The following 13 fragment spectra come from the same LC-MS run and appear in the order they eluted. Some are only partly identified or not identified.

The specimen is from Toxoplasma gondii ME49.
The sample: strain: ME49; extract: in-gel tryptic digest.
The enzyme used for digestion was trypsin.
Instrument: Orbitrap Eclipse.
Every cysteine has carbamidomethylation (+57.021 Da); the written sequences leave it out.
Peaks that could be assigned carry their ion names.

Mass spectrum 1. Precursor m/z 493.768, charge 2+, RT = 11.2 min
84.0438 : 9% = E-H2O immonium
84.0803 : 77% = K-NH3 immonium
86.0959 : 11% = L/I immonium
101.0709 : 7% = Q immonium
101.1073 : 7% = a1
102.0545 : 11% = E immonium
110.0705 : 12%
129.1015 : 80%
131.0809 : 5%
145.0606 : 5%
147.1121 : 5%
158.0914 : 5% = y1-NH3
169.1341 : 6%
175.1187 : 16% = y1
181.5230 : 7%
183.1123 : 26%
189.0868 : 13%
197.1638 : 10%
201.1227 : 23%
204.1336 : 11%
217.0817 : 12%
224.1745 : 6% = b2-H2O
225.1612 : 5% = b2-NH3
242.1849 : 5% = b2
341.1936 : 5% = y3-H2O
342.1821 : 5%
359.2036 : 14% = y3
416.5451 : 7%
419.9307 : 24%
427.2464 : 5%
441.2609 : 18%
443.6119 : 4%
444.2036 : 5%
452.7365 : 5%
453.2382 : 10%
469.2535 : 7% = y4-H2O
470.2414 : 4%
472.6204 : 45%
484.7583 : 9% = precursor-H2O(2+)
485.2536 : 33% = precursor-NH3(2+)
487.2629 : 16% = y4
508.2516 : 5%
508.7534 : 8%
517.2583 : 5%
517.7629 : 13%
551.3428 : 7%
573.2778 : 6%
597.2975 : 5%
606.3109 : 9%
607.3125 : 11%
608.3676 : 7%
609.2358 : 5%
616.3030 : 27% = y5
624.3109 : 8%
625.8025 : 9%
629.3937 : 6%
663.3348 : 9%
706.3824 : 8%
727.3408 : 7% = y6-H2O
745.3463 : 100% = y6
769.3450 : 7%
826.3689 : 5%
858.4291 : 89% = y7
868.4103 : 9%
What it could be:
1) KLEEQPSR 99%
Explained intensity: 49%
Taxon: Toxoplasma gondii

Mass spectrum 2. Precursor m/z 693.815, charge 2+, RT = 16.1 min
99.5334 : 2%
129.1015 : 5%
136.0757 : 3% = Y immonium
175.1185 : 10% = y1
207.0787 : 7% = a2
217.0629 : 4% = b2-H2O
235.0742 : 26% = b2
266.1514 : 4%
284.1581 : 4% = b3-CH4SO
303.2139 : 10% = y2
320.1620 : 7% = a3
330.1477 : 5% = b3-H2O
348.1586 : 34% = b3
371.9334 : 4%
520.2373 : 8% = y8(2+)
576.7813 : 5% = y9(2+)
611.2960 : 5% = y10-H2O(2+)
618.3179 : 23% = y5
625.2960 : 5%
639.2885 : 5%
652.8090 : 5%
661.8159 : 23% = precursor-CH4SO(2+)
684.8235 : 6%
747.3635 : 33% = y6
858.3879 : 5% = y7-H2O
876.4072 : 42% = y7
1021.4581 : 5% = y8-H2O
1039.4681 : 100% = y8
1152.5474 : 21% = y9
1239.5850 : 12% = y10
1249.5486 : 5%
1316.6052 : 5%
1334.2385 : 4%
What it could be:
1) M[Oxidation]SIYEEGEEKR 99%
Explained intensity: 89%
Taxon: Toxoplasma gondii

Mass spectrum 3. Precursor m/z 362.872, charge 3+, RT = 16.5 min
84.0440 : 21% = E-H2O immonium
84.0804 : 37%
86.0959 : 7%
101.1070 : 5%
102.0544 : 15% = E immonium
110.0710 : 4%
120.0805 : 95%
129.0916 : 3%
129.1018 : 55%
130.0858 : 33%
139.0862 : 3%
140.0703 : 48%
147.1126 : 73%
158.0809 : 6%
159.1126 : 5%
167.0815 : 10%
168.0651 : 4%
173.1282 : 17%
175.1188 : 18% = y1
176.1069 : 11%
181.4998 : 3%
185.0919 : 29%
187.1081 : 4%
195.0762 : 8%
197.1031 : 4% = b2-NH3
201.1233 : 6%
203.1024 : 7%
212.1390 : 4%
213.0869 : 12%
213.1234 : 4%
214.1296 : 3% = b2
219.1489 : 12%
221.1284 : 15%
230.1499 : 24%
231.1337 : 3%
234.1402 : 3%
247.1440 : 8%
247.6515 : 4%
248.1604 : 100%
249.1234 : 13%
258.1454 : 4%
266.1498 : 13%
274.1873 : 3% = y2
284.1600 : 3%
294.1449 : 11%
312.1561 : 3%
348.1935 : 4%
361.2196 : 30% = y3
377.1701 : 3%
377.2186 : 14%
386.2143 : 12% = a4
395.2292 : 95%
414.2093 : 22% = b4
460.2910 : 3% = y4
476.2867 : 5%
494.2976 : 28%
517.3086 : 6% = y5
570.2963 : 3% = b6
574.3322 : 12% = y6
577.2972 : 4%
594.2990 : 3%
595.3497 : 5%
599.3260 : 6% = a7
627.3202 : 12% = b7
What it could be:
1) GRAEVGGVSVR 90%
Explained intensity: 16%
Taxon: Toxoplasma gondii

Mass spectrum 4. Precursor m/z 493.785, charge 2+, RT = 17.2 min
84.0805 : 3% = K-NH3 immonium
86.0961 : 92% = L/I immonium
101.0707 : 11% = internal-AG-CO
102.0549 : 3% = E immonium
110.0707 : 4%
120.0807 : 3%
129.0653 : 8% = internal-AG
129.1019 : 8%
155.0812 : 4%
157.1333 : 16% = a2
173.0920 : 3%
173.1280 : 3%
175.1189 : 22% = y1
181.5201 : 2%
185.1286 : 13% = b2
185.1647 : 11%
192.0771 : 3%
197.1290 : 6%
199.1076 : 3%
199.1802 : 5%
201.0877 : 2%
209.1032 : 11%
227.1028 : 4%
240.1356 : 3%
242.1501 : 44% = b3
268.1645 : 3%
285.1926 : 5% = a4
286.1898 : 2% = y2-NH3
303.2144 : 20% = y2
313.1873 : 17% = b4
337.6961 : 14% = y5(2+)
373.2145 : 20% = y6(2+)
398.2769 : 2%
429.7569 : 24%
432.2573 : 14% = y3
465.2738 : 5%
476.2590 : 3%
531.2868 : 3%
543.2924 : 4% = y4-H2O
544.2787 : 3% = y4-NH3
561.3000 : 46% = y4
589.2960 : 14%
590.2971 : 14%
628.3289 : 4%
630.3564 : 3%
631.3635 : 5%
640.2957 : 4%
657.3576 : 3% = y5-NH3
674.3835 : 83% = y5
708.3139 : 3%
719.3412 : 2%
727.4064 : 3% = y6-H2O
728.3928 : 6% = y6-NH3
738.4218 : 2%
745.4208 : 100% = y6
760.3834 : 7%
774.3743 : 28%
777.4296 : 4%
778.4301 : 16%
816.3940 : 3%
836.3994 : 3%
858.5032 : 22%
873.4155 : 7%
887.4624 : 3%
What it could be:
1) LAGALEEKR 70%

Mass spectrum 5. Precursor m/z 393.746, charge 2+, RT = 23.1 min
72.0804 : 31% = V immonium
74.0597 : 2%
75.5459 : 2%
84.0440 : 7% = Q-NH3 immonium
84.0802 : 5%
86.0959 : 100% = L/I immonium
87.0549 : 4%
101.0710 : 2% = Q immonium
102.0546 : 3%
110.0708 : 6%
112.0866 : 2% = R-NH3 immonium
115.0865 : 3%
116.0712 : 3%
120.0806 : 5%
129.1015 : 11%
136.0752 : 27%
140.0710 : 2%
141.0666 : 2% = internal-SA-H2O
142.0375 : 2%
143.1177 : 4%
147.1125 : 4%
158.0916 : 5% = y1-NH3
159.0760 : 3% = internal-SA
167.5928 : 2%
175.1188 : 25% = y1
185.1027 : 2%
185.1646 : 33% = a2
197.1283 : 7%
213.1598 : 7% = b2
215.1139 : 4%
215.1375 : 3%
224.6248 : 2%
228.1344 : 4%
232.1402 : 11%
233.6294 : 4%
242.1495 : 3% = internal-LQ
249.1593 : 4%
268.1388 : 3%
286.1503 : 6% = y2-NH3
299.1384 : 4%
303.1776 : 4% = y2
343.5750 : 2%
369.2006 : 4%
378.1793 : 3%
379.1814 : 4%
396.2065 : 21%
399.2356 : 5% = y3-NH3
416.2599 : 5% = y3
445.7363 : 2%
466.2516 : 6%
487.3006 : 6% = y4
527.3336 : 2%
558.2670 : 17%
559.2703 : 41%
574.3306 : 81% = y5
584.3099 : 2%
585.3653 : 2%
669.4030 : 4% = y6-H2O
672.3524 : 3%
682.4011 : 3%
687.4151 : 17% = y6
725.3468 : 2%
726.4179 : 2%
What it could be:
1) VLSALQR 99%
Explained intensity: 59%
Taxon: Toxoplasma gondii

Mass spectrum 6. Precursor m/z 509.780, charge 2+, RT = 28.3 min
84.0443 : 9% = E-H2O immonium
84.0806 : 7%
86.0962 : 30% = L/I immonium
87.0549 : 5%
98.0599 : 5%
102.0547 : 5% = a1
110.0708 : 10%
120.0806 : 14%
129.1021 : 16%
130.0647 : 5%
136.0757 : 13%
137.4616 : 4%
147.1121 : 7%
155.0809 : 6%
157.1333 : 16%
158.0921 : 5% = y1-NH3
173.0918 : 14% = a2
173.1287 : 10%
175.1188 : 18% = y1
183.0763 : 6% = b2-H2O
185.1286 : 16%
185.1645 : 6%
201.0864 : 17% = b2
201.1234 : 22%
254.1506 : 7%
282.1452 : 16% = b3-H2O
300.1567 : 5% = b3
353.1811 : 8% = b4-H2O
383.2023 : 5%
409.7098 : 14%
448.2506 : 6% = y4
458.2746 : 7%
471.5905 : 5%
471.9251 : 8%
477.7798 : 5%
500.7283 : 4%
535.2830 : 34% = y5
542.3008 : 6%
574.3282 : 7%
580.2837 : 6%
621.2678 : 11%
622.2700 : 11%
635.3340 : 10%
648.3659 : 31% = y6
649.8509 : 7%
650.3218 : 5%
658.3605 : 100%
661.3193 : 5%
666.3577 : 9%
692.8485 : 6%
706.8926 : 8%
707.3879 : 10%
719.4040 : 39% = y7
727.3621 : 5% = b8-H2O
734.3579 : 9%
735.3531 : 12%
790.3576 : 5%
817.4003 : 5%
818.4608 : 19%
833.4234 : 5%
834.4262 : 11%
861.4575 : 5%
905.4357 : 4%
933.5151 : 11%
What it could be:
1) EAVALSSSVR 99%
Explained intensity: 33%
Taxon: Toxoplasma gondii

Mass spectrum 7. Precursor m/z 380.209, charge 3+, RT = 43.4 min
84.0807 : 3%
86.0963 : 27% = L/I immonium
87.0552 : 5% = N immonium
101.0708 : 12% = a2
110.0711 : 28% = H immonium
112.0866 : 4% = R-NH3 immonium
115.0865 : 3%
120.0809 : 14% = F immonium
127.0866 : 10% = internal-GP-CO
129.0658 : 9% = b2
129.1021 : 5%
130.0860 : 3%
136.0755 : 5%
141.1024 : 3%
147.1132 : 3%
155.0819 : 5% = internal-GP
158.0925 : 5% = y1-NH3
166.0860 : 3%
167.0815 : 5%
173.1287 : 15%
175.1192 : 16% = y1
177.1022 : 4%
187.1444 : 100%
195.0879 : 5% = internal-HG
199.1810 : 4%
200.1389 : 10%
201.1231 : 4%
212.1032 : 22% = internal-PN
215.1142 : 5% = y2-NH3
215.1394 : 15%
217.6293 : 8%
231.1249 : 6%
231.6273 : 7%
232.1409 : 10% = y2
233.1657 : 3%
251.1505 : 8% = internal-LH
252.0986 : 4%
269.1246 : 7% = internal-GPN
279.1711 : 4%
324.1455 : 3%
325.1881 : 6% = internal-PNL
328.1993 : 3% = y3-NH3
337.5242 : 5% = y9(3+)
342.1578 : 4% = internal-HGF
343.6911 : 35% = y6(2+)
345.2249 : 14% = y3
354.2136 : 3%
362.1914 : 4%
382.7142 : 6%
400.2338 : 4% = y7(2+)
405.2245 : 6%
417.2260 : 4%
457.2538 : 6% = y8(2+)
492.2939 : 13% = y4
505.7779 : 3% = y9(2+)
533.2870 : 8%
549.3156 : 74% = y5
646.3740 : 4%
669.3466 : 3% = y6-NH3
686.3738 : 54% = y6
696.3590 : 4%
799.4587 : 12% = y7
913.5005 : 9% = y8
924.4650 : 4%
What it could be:
1) AGPNLHGFIGR 99%
Explained intensity: 62%
Taxon: Toxoplasma gondii

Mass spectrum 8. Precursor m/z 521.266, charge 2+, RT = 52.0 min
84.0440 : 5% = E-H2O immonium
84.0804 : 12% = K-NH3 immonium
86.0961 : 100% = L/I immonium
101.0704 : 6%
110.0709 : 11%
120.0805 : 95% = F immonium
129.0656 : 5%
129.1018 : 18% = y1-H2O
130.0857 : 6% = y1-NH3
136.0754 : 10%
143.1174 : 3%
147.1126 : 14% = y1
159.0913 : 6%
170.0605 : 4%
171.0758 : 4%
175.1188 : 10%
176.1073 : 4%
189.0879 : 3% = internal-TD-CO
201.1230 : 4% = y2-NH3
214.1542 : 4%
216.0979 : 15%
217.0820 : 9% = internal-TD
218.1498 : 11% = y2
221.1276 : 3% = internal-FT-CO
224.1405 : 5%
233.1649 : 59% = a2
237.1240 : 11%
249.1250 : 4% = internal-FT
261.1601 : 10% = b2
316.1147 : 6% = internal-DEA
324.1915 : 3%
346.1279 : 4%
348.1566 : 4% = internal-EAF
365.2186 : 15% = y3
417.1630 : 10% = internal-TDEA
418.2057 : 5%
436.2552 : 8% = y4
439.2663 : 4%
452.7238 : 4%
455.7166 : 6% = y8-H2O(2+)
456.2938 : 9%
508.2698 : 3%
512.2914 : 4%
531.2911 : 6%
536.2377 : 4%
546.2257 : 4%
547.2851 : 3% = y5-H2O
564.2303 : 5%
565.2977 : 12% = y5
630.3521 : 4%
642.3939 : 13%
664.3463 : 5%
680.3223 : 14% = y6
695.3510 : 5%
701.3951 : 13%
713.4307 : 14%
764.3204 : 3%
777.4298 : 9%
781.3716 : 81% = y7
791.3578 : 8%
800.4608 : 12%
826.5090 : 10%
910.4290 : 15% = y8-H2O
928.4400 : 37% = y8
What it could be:
1) IFTDEAFAK 99%
Explained intensity: 69%
Taxon: Toxoplasma gondii

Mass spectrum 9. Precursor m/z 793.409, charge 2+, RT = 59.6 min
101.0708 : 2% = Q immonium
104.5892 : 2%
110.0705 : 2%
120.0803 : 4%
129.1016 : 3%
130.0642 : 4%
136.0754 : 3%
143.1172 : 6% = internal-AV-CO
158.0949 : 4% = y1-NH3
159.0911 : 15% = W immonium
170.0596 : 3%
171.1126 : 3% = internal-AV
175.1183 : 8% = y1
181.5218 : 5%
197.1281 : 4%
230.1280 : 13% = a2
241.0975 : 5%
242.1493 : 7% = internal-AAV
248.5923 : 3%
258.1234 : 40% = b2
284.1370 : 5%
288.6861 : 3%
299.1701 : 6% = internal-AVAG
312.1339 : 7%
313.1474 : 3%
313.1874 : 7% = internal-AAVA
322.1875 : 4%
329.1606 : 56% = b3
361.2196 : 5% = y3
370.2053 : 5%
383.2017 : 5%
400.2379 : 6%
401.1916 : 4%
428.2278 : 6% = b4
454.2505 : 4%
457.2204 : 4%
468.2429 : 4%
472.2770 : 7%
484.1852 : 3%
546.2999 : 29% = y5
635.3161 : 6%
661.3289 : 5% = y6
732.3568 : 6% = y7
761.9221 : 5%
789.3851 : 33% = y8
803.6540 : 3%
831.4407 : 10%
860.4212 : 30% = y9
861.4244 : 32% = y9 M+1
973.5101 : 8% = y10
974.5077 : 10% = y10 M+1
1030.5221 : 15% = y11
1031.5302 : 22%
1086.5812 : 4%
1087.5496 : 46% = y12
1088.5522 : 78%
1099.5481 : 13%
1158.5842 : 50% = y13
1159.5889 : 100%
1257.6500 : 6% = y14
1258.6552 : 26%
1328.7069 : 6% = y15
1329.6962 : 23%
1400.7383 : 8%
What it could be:
1) WAAVAGGLAGADGQSVR 99%
Explained intensity: 53%
Taxon: Toxoplasma gondii

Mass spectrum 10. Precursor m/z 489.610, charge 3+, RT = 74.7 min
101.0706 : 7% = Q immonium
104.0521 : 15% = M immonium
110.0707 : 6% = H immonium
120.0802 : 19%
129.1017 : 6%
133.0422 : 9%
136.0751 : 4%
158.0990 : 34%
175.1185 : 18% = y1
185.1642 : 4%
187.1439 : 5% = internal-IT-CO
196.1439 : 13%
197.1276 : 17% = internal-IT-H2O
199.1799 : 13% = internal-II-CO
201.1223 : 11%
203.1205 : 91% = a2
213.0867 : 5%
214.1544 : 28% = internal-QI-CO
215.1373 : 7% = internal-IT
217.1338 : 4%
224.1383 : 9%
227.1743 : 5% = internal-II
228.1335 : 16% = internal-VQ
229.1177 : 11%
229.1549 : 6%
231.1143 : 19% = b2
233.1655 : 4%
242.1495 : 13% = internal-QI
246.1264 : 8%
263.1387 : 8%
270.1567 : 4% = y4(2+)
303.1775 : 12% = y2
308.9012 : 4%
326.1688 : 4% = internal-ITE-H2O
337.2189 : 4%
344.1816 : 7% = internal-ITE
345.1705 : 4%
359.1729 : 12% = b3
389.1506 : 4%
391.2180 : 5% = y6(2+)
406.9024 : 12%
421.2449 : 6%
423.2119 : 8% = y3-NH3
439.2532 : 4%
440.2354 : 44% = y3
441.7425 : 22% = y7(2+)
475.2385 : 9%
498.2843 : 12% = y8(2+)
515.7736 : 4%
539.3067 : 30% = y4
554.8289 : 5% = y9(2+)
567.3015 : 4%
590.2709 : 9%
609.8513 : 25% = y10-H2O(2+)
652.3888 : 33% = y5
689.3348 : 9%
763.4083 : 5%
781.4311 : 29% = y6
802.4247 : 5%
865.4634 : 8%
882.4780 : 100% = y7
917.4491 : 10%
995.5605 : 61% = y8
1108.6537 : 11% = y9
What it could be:
1) MVQIITELVHQR 99%
Explained intensity: 73%
Taxon: Toxoplasma gondii
Looks chimeric with: EFCLDLVDHYR [z=3] - y3 (475.2385), y4 (590.2709), y5 (689.3348), y6 (802.4247), y7 (917.4491)

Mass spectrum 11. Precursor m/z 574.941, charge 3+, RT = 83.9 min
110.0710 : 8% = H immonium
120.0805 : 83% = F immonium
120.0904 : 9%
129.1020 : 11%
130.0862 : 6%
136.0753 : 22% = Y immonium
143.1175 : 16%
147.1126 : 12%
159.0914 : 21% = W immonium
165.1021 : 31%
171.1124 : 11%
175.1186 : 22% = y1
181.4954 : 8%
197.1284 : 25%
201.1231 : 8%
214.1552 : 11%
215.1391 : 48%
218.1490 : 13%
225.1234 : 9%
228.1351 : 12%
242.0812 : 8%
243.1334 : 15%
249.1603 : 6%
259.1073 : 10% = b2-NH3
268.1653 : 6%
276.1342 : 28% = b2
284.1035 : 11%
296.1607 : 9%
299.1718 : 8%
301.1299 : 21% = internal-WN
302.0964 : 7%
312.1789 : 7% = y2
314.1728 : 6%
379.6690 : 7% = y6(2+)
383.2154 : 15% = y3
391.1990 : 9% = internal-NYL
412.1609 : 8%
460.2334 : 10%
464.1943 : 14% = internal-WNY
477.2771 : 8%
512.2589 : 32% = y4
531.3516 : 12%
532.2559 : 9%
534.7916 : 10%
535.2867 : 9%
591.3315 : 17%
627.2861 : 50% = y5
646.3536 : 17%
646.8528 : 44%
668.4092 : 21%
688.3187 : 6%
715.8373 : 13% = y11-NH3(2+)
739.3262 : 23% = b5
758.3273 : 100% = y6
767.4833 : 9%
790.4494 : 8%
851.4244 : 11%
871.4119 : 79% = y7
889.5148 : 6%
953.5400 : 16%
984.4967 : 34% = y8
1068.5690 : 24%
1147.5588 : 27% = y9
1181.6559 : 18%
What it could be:
1) FQWNYLIMDEAHR 99%
Explained intensity: 52%
Taxon: Toxoplasma gondii

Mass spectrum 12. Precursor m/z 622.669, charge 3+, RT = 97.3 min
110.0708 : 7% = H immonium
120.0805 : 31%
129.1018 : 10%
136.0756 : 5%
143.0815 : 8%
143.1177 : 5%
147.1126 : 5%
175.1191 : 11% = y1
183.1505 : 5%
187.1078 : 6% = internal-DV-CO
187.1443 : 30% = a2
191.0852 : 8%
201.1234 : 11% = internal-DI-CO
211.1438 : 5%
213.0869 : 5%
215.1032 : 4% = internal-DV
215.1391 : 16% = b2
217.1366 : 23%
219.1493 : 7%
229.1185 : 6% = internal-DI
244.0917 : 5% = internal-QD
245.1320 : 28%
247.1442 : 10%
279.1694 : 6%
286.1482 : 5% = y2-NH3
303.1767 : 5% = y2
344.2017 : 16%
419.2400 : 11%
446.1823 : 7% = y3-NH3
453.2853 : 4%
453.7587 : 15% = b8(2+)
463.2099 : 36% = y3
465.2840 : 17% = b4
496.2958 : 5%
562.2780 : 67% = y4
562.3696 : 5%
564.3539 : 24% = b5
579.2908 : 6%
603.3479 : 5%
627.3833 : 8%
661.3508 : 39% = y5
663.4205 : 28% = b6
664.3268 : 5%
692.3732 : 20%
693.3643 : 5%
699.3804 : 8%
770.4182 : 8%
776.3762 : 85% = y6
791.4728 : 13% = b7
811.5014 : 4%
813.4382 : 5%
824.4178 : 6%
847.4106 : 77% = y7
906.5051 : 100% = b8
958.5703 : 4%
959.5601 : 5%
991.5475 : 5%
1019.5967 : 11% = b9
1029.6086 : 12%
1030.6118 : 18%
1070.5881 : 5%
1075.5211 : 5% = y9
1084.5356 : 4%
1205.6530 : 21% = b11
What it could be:
1) TLLHVVQDIADVVCQR 99%
Explained intensity: 66%
Taxon: Toxoplasma gondii

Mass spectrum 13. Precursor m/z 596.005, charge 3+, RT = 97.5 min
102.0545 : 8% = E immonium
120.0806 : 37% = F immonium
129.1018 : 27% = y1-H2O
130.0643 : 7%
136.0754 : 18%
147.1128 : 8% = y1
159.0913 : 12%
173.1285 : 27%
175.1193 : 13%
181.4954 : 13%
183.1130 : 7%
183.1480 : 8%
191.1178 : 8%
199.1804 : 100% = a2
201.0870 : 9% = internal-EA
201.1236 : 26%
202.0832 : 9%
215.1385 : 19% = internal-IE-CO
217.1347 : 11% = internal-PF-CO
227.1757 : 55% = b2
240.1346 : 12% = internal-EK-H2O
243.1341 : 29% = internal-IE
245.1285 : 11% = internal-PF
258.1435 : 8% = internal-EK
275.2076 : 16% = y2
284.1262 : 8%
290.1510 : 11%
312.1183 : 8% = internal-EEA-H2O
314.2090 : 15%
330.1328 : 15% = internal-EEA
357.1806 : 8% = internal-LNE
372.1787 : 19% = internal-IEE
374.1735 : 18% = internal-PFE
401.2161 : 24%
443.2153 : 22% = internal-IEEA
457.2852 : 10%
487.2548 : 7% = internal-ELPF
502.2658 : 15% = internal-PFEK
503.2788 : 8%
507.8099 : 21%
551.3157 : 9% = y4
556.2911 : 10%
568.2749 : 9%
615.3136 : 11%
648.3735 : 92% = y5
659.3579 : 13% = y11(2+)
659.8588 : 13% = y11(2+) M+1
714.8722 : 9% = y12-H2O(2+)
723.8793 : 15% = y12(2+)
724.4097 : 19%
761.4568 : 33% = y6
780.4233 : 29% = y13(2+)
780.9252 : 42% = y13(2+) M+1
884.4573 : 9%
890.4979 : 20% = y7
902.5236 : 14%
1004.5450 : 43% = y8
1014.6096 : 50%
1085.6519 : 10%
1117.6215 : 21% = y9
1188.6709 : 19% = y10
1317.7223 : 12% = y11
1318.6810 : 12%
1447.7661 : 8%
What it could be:
1) LLIEEALNELPFEKK 99%
Explained intensity: 68%
Taxon: Toxoplasma gondii